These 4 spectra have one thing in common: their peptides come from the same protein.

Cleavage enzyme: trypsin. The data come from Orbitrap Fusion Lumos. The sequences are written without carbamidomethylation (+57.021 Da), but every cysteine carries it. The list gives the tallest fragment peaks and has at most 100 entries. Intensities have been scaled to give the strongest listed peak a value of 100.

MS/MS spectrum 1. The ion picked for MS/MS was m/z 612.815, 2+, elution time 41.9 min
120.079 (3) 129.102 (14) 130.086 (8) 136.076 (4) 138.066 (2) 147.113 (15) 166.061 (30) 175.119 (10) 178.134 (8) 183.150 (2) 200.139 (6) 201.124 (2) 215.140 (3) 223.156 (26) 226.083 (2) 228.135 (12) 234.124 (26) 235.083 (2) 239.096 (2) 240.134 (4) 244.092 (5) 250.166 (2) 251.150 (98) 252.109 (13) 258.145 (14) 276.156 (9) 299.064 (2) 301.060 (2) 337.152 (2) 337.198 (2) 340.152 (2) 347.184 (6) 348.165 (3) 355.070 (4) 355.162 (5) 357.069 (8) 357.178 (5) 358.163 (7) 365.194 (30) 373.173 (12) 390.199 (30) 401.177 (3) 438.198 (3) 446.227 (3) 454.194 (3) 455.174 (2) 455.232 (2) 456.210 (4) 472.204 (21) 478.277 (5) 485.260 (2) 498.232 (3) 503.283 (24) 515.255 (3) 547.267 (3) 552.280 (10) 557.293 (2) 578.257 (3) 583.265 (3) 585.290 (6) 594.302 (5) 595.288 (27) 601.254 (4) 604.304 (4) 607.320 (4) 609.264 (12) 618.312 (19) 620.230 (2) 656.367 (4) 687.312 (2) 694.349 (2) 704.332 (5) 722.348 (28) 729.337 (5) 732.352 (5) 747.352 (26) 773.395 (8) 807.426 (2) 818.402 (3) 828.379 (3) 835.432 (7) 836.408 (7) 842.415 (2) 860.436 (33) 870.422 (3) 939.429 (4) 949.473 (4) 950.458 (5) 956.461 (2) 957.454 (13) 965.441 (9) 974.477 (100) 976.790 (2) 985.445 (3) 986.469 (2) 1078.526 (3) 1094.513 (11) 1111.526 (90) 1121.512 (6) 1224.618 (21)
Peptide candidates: {"LHNIEDINEK": "high"}
Fragment annotation: 974.477 (y8), 251.150 (b2), 860.436 (y7), 390.199 (y3), 365.194 (b3), 722.348 (b6), 223.156 (a2), 747.352 (y6), 503.283 (y4), 472.204 (internal NIED), 1224.618 (parent), 618.312 (y5), 147.113 (y1), 258.145 (y2-H2O), 129.102 (y1-H2O), 252.109 (internal HN), 957.454 (y8-NH3), 373.173 (y3-NH3), 228.135 (internal NI), 1094.513 (y9-NH3), 276.156 (y2), 130.086 (y1-NH3), 835.432 (b7), 358.163 (internal IED), 200.139 (internal NI-CO), 347.184 (b3-H2O), 478.277 (b4), 729.337 (y6-H2O), 244.092 (internal NE), 357.178 (internal NIE), 704.332 (b6-H2O), 604.304 (parent-NH3 2+), 949.473 (b8), 607.320 (b5), 547.267 (y9-H2O 2+), 348.165 (b3-NH3), 818.402 (b7-NH3), 1078.526 (b9), 340.152 (internal IED-H2O), 956.461 (y8-H2O), 694.349 (a6), 226.083 (internal NE-H2O), 337.198 (a3)

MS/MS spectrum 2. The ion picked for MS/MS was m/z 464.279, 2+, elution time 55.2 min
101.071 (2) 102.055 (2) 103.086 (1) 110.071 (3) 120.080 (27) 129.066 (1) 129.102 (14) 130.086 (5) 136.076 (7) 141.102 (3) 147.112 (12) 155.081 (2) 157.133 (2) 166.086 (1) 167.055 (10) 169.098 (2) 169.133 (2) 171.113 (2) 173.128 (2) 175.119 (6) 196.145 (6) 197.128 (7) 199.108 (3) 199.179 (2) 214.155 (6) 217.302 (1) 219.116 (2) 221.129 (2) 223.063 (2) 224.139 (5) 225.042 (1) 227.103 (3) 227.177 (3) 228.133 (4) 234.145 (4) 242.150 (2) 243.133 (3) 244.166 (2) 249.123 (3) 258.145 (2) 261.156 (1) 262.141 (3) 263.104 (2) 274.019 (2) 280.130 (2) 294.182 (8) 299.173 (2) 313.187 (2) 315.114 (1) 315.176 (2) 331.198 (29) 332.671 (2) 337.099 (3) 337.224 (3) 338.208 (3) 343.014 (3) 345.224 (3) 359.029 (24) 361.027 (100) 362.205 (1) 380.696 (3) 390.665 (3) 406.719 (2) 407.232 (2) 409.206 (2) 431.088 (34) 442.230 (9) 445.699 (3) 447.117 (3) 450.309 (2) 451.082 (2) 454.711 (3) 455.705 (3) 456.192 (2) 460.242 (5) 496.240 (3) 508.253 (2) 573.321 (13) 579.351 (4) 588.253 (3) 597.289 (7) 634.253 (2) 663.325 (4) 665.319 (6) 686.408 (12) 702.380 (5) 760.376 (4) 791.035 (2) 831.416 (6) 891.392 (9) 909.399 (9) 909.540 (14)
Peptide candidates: {"QLILEPSK": "high"}
Fragment annotation: 331.198 (y3), 129.102 (y1-H2O), 573.321 (y5), 147.112 (y1), 686.408 (y6), 442.230 (y4-H2O), 214.155 (a2), 130.086 (y1-NH3), 224.139 (b2-H2O), 460.242 (y4), 234.145 (y2), 579.351 (b5-H2O), 337.224 (b3-H2O), 338.208 (b3-NH3), 242.150 (b2), 313.187 (y3-H2O), 101.071 (a1), 102.055 (immonium E), 450.309 (b4-H2O)

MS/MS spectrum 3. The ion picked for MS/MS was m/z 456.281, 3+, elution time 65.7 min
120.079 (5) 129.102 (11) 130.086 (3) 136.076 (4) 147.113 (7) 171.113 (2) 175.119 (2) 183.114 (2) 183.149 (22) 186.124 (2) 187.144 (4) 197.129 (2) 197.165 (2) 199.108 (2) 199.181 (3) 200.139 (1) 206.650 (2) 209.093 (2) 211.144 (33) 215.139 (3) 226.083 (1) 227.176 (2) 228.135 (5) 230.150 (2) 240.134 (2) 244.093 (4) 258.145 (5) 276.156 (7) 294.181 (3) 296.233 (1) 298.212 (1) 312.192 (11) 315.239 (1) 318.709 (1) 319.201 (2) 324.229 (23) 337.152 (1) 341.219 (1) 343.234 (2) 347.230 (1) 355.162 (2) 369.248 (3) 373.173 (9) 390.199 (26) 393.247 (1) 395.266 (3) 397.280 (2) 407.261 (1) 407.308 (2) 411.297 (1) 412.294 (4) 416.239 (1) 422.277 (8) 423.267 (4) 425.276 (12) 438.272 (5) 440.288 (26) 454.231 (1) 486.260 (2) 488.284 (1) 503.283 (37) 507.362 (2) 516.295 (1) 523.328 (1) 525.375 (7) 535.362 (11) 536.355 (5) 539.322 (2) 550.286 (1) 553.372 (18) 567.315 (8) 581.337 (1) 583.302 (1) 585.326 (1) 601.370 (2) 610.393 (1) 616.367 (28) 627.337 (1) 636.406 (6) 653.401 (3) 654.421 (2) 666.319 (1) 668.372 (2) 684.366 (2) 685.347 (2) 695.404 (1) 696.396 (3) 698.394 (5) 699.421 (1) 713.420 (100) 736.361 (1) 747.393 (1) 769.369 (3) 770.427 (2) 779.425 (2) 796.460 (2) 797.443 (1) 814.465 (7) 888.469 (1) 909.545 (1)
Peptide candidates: {"KTPIITPLINEK": "high"}
Fragment annotation: 713.420 (y6), 503.283 (y4), 211.144 (internal PI), 616.367 (y5), 390.199 (y3), 440.288 (b4), 324.229 (internal PII), 183.149 (internal PI-CO), 553.372 (b5), 425.276 (internal TPII), 129.102 (y1-H2O), 312.192 (internal TPI), 535.362 (b5-H2O), 373.173 (y3-NH3), 567.315 (internal PLINE), 422.277 (b4-H2O), 147.113 (y1), 814.465 (y7), 525.375 (a5), 276.156 (y2), 636.406 (b6-H2O), 258.145 (y2-H2O), 438.272 (internal PLIN), 228.135 (internal IN), 187.144 (internal IT-CO), 412.294 (a4), 244.093 (internal NE), 696.396 (y6-NH3), 199.181 (internal II-CO), 130.086 (y1-NH3), 294.181 (internal TPI-H2O), 215.139 (internal IT), 654.421 (b6), 227.176 (internal II), 486.260 (y4-NH3), 230.150 (b2), 199.108 (internal TP), 171.113 (internal TP-CO), 197.129 (internal IT-H2O), 319.201 (b6-NH3 2+), 796.460 (y7-H2O), 909.545 (y8-H2O), 797.443 (y7-NH3), 200.139 (internal IN-CO), 226.083 (internal NE-H2O), 318.709 (b6-H2O 2+), 341.219 (internal LIN), 695.404 (y6-H2O)

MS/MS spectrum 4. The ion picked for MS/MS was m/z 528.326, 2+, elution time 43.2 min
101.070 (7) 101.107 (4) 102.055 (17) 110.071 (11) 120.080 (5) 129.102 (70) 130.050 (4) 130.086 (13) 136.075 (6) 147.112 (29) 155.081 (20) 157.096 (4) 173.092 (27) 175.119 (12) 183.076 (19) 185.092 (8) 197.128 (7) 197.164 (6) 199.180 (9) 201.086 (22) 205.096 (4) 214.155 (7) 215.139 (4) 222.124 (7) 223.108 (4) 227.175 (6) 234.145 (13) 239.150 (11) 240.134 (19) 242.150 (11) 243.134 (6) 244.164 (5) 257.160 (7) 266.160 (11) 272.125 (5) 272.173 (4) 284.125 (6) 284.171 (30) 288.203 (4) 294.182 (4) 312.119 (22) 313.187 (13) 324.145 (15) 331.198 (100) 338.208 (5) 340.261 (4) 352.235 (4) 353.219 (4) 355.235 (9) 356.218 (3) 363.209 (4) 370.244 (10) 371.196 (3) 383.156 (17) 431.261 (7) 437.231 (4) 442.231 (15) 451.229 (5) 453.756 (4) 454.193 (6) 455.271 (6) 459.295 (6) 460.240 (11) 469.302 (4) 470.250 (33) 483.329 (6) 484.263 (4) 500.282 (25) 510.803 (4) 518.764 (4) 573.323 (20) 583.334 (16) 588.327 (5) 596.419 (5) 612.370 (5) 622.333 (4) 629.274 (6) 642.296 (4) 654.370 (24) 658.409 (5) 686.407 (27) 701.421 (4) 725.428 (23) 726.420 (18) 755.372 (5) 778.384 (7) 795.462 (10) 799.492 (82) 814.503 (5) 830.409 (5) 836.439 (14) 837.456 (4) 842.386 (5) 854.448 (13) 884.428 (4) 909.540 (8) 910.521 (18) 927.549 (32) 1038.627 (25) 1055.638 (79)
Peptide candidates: {"KQLILEPSK": "high"}
Fragment annotation: 331.198 (y3), 799.492 (y7), 1055.638 (parent), 129.102 (y1-H2O), 927.549 (y8), 147.112 (y1), 686.407 (y6), 573.323 (y5), 240.134 (b2-NH3), 910.521 (y8-NH3), 102.055 (immonium E), 442.231 (y4-H2O), 234.145 (y2), 130.086 (y1-NH3), 313.187 (y3-H2O), 239.150 (b2-H2O), 460.240 (y4), 370.244 (b3), 355.235 (internal QLI), 909.540 (b8), 257.160 (b2), 101.070 (immonium Q), 455.271 (b8 2+), 483.329 (b4), 338.208 (internal ILE-H2O), 101.107 (a1), 353.219 (b3-NH3), 352.235 (b3-H2O), 469.302 (internal LILE), 340.261 (internal LIL), 356.218 (internal ILE)
Likely interfering peptide: EAEAAIWHK (2+), giving 201.086 (b2), 284.171 (y2), 470.250 (y3), 583.334 (y4), 654.370 (y5), 854.448 (y7)

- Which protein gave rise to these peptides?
  Uncharacterized protein (g.10496, A0A1B6FNT3, Cuerna arida).

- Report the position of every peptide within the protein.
  KQLILEPSK (202-210), QLILEPSK (203-210), LHNIEDINEK (388-397), KTPIITPLINEK (449-460).

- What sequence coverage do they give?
  Residue count: 31 covered of 989 total (3%).